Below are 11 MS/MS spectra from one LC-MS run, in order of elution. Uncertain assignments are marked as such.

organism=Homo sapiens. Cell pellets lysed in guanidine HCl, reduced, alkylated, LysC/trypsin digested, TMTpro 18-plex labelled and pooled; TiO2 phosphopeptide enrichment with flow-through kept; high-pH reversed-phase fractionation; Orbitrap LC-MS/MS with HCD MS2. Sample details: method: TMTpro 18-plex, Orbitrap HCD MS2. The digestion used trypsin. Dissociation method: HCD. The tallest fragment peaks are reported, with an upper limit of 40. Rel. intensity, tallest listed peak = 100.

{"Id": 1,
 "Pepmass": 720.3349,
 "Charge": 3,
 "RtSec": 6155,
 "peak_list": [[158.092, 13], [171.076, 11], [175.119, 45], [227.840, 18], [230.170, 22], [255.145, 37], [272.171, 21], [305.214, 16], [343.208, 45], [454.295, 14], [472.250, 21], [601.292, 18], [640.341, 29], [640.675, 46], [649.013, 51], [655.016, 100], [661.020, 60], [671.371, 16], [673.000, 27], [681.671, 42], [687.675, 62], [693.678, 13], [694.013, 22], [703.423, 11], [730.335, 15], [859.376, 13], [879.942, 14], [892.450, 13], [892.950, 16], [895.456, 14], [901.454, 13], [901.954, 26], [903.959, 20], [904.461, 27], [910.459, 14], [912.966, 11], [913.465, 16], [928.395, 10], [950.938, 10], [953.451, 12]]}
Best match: [+304.2071]-K[+304.2071]TS[+79.9663]QS[+79.9663]EEEEAPR 80%; [+304.2071]-K[+304.2071]T[+79.9663]SQS[+79.9663]EEEEAPR 15%
Localization is not certain.
Protein's organism: Homo sapiens
Precursor neutral mass: 2157.983 Da
Fragment assignments (best match):
y1 +R 175.119
y2 +P 272.171
y3 +A 343.208
y4 +E 472.250
y5 +E 601.292
y6 +E 730.335
y7 +E 859.376
y1-NH3 158.092
y2-NH3 255.145
y8-H3PO4 928.395
b3-H3PO4²⁺ 454.295
precursor-H3PO4³⁺ 687.675
whole tag 305.214

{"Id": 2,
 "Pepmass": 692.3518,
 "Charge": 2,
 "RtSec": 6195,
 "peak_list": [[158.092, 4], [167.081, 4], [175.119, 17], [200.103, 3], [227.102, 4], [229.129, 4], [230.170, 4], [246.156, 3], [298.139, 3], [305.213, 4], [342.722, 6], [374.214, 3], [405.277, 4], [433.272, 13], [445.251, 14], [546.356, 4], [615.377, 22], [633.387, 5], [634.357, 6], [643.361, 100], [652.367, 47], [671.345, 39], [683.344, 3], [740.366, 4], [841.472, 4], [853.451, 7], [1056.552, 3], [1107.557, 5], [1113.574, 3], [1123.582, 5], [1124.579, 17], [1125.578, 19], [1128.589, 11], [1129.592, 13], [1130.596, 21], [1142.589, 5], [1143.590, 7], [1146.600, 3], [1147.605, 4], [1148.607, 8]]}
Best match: [+304.2071]-QLS[+79.9663]PEAQAR 99%
Elemental formula: C49[13C]7H96N15[15N]2O21P
Bonds covered: 7 of 8
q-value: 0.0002
Protein's organism: Homo sapiens
Precursor neutral mass: 1382.689 Da
Stretches of unproven order: P4-E5
Fragment assignments:
y1 +R 175.119
y2 +A 246.156
y3 +Q 374.214
y4 +A 445.251
y6 +PE 671.345
b1 +[+304.2071]-Q 433.272
b2 +L 546.356
y1-NH3 158.092
y2-NH3 229.129
y7-H3PO4 740.366
y8-H3PO4 853.451
b3-H3PO4 615.377
b5-H3PO4 841.472
a1 405.277
precursor-H3PO4²⁺ 643.361
precursor-H2O²⁺ 683.344
int(AQ) 200.103
int(PE) 227.102
int(PEA) 298.139
whole tag 305.213

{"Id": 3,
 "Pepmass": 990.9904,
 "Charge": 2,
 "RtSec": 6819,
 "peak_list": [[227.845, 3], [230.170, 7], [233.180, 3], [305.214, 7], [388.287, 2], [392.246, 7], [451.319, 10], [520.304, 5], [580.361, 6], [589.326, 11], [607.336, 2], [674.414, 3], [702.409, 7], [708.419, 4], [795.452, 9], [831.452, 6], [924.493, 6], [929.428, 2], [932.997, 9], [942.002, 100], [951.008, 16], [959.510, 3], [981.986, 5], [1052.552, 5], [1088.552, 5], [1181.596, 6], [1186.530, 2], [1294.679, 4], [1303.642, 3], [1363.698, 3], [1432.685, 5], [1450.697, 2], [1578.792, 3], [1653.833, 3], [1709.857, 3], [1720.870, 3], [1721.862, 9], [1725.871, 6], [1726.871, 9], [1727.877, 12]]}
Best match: [+304.2071]-SQS[+79.9663]IEQESQEK[+304.2071] 99%
Elemental formula: C67[13C]14H136N17[15N]4O33P
Bonds covered: 10 of 10
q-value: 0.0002
Protein's organism: Homo sapiens
Precursor neutral mass: 1979.966 Da
Stretches of unproven order: none
Fragment assignments:
y1 +K[+304.2071] 451.319
y2 +E 580.361
y3 +Q 708.419
y4 +S 795.452
y5 +E 924.493
y6 +Q 1052.552
y7 +E 1181.596
y8 +I 1294.679
b1 +[+304.2071]-S 392.246
b2 +Q 520.304
b5 +S[+79.9663]IE 929.428
b7 +QE 1186.530
y9-H3PO4 1363.698
b3-H3PO4 589.326
b4-H3PO4 702.409
b5-H3PO4 831.452
b6-H3PO4 959.510
b7-H3PO4 1088.552
b9-H3PO4 1303.642
b10-H3PO4 1432.685
precursor-H3PO4²⁺ 942.002
precursor-H2O²⁺ 981.986
whole tag 305.214

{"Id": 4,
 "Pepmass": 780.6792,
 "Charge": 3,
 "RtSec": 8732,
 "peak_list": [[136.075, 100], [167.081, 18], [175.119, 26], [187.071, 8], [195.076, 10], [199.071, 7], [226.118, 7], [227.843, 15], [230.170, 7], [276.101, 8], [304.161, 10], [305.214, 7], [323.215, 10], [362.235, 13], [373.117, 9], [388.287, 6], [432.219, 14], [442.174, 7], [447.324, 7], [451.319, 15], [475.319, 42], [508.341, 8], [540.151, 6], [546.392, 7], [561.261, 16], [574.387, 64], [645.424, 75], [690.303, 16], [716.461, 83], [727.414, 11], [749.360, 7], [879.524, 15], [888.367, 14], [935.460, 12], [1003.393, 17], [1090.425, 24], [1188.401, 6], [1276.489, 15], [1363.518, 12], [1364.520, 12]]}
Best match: [+304.2071]-GLVAAYSGESDS[+79.9663]EEEQER 99%
Elemental formula: C87[13C]7H148N23[15N]2O42P
Bonds covered: 12 of 17
Protein's organism: Homo sapiens
Precursor neutral mass: 2339.016 Da
Stretches of unproven order: S7-E9, S10-E13
Fragment assignments:
y1 +R 175.119
y2 +E 304.161
y3 +Q 432.219
y4 +E 561.261
y5 +E 690.303
y9 1188.401
b1 +[+304.2071]-G 362.235
b2 +L 475.319
b3 +V 574.387
b4 +A 645.424
b5 +A 716.461
b6 +Y 879.524
y7-H3PO4 888.367
y8-H3PO4 1003.393
y9-H3PO4 1090.425
y11-H3PO4 1276.489
y12-H3PO4 1363.518
a2 447.324
a3 546.392
int(GE) 187.071
Y immonium 136.075
whole tag 305.214
y12-H3PO4 13C 1364.520

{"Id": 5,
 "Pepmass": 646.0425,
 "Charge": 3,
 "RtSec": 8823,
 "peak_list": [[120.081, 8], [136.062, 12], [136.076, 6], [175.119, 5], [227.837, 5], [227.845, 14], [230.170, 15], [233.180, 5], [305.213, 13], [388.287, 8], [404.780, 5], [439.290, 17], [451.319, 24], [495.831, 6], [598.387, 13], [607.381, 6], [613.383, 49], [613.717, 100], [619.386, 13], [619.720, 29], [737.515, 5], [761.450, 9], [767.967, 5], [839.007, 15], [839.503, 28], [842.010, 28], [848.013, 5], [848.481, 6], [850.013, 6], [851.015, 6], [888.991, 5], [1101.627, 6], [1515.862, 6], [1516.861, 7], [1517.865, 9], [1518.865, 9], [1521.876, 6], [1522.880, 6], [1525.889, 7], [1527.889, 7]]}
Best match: [+304.2071]-K[+304.2071]AS[+79.9663]ISYFK[+304.2071] 99%
Elemental formula: C69[13C]21H146N13[15N]6O24P
Bonds covered: 6 of 7
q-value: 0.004
Protein's organism: Homo sapiens
Precursor neutral mass: 1935.106 Da
Stretches of unproven order: S3-I4
Fragment assignments:
y1 +K[+304.2071] 451.319
y2 +F 598.387
y3 +Y 761.450
y4 +S 848.481
b1 +[+304.2071]-K[+304.2071] 737.515
b2²⁺ +A 404.780
y7-H3PO4 1101.627
b3-H3PO4²⁺ 439.290
b4-H3PO4²⁺ 495.831
precursor-H3PO4³⁺ 613.383
F immonium 120.081
Y immonium 136.076
whole tag 305.213
precursor-H3PO4³⁺ 13C 613.717

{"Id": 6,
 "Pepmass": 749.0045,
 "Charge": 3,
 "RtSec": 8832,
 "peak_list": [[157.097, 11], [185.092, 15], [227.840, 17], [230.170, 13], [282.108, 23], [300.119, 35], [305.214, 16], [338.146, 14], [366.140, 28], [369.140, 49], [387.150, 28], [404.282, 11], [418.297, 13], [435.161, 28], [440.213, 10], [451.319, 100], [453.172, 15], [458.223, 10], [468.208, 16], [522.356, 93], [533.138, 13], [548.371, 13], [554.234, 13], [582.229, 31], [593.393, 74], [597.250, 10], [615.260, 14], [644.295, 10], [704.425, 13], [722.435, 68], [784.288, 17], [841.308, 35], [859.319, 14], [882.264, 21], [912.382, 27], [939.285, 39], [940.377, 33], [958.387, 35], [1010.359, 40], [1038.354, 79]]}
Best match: [+42.0106]-ADHS[+79.9663]FSDGVPSDSVEAAK[+304.2071] 65%; [+42.0106]-ADHSFS[+79.9663]DGVPSDSVEAAK[+304.2071] 20%; [+42.0106]-ADHSFSDGVPS[+79.9663]DSVEAAK[+304.2071] 5%; [+42.0106]-ADHSFSDGVPSDS[+79.9663]VEAAK[+304.2071] 5%
Localization is not certain.
Protein's organism: Homo sapiens
Precursor neutral mass: 2243.992 Da
Fragment assignments (best match):
y1 +K[+304.2071] 451.319
y2 +A 522.356
y3 +A 593.393
y4 +E 722.435
b3 +[+42.0106]-ADH 366.140
b4 +S[+79.9663] 533.138
b7 +FSD 882.264
b8 +G 939.285
b9 +V 1038.354
y4-H2O 704.425
b4-H3PO4 435.161
b5-H3PO4 582.229
b7-H3PO4 784.288
b8-H3PO4 841.308
b9-H3PO4 940.377
a3 338.146
a9 1010.359
int(GV) 157.097
int(PS) 185.092
int(PSD-H2O) 282.108
int(PSD) 300.119
int(PSDS) 387.150
int(PSDSVE) 615.260
whole tag 305.214

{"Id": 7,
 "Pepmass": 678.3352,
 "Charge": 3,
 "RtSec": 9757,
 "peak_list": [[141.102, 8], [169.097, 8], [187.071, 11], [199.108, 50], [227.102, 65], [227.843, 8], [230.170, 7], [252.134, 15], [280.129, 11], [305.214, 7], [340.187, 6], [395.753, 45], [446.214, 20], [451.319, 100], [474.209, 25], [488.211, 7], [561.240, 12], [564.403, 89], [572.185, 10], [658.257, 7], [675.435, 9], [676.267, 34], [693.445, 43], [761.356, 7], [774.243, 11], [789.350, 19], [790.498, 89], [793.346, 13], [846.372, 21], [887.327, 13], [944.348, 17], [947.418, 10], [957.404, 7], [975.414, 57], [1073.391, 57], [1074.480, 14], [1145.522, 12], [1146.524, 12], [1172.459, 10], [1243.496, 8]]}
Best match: [+42.0106]-AS[+79.9663]PGHSDLGEVAPEIK[+304.2071] 99%
Elemental formula: C79[13C]7H139N20[15N]2O32P
Bonds covered: 10 of 15
Protein's organism: Homo sapiens
Precursor neutral mass: 2031.984 Da
Stretches of unproven order: A1-H5, S6-D7
Fragment assignments:
y1 +K[+304.2071] 451.319
y2 +I 564.403
y3 +E 693.445
y4 +P 790.498
y4²⁺ 395.753
b5 572.185
b7 +SD 774.243
b8 +L 887.327
b9 +G 944.348
b10 +E 1073.391
b11 +V 1172.459
b12 +A 1243.496
y3-H2O 675.435
b3-H3PO4 280.129
b5-H3PO4 474.209
b6-H3PO4 561.240
b7-H3PO4 676.267
b8-H3PO4 789.350
b9-H3PO4 846.372
b10-H3PO4 975.414
b10-H3PO4²⁺ 488.211
b11-H3PO4 1074.480
b12-H3PO4 1145.522
int(AP-CO) 141.102
int(AP) 169.097
int(GE) 187.071
int(PE-CO) 199.108
int(PE) 227.102
int(PEI) 340.187
whole tag 305.214
b12-H3PO4 13C 1146.524

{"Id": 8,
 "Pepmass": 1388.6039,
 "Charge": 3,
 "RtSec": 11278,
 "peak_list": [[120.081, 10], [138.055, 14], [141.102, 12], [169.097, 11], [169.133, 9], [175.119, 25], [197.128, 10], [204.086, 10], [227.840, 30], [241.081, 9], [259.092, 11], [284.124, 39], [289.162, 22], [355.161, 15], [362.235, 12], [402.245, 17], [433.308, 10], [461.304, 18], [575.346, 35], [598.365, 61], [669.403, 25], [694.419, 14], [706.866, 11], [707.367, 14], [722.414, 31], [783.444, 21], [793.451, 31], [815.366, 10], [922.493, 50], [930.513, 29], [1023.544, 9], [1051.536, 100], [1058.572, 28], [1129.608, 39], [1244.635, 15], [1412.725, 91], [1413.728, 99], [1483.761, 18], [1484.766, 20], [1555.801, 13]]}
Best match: [+304.2071]-GVNFAEEPM[+15.9949]QSDS[+79.9663]EDGEEEEAAPADAGAFNAPVINR 50%; [+304.2071]-GVNFAEEPM[+15.9949]QS[+79.9663]DSEDGEEEEAAPADAGAFNAPVINR 50%
Localization is not certain.
Protein's organism: Homo sapiens
Precursor neutral mass: 4162.790 Da
Fragment assignments (best match):
y1 +R 175.119
y2 +N 289.162
y3 +I 402.245
y5 +PV 598.365
y6 +A 669.403
y7 +N 783.444
y8 +F 930.513
y10 +GA 1058.572
y11 +A 1129.608
y12 +D 1244.635
y14 +PA 1412.725
y14²⁺ 706.866
y15 +A 1483.761
b1 +[+304.2071]-G 362.235
b2 +V 461.304
b3 +N 575.346
b4 +F 722.414
b5 +A 793.451
b6 +E 922.493
b7 +E 1051.536
a2 433.308
a4 694.419
a7 1023.544
int(AP-CO) 141.102
int(AP) 169.097
int(PV-CO) 169.133
int(PV) 197.128
int(EE-H2O) 241.081
int(EE) 259.092
int(PAD) 284.124
int(APAD) 355.161
F immonium 120.081
y14²⁺ 13C 707.367
y14 13C 1413.728
y15 13C 1484.766

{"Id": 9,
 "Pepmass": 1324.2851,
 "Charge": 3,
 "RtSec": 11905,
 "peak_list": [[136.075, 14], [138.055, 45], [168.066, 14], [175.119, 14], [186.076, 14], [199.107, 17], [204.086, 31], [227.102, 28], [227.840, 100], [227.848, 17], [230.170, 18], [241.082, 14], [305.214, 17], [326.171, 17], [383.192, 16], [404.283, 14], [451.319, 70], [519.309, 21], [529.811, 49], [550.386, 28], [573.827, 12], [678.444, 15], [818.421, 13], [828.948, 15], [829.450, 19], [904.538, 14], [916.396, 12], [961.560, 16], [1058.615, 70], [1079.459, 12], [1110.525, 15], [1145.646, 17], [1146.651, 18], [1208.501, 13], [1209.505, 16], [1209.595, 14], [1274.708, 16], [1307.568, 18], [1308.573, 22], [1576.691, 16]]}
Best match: [+304.2071]-VDS[+79.9663]TEYEVASQPEVETS[+79.9663]PLGDGASPGPEQVK[+304.2071] 45%; [+304.2071]-VDST[+79.9663]EYEVASQPEVETS[+79.9663]PLGDGASPGPEQVK[+304.2071] 20%; [+304.2071]-VDS[+79.9663]TEYEVAS[+79.9663]QPEVETSPLGDGASPGPEQVK[+304.2071] 10%; [+304.2071]-VDS[+79.9663]TEYEVASQPEVET[+79.9663]SPLGDGASPGPEQVK[+304.2071] 5%
Localization is not certain.
Precursor neutral mass: 3969.833 Da
Fragment assignments (best match):
y1 +K[+304.2071] 451.319
y2 +V 550.386
y3 +Q 678.444
y5 +PE 904.538
y6 +G 961.560
y7 +P 1058.615
y7²⁺ 529.811
y8 +S 1145.646
b1 +[+304.2071]-V 404.283
b2 +D 519.309
b5 +S[+79.9663]TE 916.396
b6 +Y 1079.459
b7 +E 1208.501
b8 +V 1307.568
b5-H3PO4 818.421
b7-H3PO4 1110.525
b8-H3PO4 1209.595
int(PE-CO) 199.107
int(PE) 227.102
int(PEV) 326.171
int(PLGD) 383.192
Y immonium 136.075
whole tag 305.214
y8 13C 1146.651
b7 13C 1209.505
b8 13C 1308.573

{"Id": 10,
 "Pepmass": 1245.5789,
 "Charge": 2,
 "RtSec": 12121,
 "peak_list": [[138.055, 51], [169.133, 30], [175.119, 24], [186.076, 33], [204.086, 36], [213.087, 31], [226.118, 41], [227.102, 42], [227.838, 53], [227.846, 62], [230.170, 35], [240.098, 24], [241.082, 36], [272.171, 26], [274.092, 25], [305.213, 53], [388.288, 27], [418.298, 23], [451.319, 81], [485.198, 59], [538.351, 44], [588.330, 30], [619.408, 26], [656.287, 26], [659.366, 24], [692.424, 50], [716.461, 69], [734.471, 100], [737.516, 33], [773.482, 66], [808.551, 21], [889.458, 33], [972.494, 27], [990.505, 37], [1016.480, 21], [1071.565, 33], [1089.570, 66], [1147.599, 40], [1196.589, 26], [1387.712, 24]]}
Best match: [+304.2071]-INS[+79.9663]VGS[+79.9663]TASSSQPLLVHDDV 10%; [+304.2071]-INSVGS[+79.9663]TASS[+79.9663]SQPLLVHDDV 5%; [+304.2071]-INSVGS[+79.9663]TAS[+79.9663]SSQPLLVHDDV 5%; [+304.2071]-INS[+79.9663]VGSTAS[+79.9663]SSQPLLVHDDV 5%
Localization is not certain.
Precursor neutral mass: 2489.143 Da
Fragment assignments (best match):
y4 485.198
b1 +[+304.2071]-I 418.298
precursor-H3PO4²⁺ 1196.589
whole tag 305.213

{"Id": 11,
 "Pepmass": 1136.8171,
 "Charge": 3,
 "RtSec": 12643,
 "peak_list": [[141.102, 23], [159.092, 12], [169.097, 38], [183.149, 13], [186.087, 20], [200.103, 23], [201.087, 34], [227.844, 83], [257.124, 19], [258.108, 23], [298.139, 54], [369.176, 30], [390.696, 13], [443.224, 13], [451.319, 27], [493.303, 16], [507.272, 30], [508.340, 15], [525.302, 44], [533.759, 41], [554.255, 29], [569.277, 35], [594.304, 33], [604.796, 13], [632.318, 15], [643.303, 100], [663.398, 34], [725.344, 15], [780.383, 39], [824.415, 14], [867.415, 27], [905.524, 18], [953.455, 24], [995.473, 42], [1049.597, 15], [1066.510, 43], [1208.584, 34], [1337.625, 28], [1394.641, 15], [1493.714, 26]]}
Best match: [+304.2071]-SDSWSQAAAEGVSELAESDS[+79.9663]DC[+57.0215]VPAEAGQA 35%; [+304.2071]-SDSWSQAAAEGVSELAES[+79.9663]DSDC[+57.0215]VPAEAGQA 35%; [+304.2071]-SDSWSQAAAEGVS[+79.9663]ELAESDSDC[+57.0215]VPAEAGQA 20%
Localization is not certain.
Protein's organism: Homo sapiens
Precursor neutral mass: 3407.429 Da
Fragment assignments (best match):
y7 643.303
b2 +[+304.2071]-SD 507.272
b3 +S 594.304
b4 +W 780.383
b5 +S 867.415
b6 +Q 995.473
b7 +A 1066.510
b9 +AA 1208.584
b10 +E 1337.625
b11 +G 1394.641
b12 +V 1493.714
y2-H2O 200.103
y2-NH3 201.087
y3-H2O 257.124
y3-NH3 258.108
y8-NH3 725.344
int(PA-CO) 141.102
int(PA) 169.097
int(GQ) 186.087
int(PAE) 298.139
int(PAEA) 369.176
int(PAEAGQ) 554.255
W immonium 159.092